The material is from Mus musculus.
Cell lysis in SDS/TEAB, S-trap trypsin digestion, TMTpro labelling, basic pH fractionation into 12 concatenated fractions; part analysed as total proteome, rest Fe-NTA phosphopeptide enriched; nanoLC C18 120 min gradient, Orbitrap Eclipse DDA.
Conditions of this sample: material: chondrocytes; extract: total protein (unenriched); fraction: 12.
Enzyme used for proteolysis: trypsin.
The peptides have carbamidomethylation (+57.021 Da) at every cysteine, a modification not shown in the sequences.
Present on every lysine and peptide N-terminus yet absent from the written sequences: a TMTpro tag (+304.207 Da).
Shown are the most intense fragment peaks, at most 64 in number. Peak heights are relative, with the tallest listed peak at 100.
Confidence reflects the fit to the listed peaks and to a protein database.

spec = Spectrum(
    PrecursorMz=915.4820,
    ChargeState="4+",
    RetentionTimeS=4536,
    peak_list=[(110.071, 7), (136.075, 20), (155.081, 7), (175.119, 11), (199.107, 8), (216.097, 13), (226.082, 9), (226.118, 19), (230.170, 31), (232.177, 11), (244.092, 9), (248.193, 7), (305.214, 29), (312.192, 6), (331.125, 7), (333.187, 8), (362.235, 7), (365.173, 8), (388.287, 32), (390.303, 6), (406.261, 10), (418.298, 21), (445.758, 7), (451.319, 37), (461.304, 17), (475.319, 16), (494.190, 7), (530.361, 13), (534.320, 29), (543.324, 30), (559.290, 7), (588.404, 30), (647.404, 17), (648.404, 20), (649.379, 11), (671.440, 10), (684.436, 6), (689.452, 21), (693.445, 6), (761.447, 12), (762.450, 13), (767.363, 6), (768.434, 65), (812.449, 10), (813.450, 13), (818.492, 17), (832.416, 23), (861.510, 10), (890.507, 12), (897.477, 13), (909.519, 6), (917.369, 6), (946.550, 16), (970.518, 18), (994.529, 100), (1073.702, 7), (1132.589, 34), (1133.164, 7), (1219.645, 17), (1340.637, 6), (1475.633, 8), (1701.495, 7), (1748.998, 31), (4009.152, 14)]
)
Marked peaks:
- y1, 175.119
- y3, 333.187
- y5, 543.324
- y7, 768.434
- y8, 897.477
- y9, 994.529
- b1, 418.298
- b2, 475.319
- b3, 588.404
- b4, 689.452
- b5, 818.492
- b6, 946.550
- b9, 1219.645
- b11, 1748.998
- b4-H2O, 671.440
- a1, 390.303
- internal GAS, 216.097
- internal PGA, 226.118
- internal PLT, 312.192
- internal PKPG, 684.436
- whole tag, 305.214
Potential peptides: {"LGLTEQASDPKPGASTEGSTEPEPQPLTGR": "90%"}
PTMs: only the fixed ones; Calculated mass: 3657.8983 Da; Backbone bonds with an ion: 14 of 29; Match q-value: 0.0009; Taxon: Mus musculus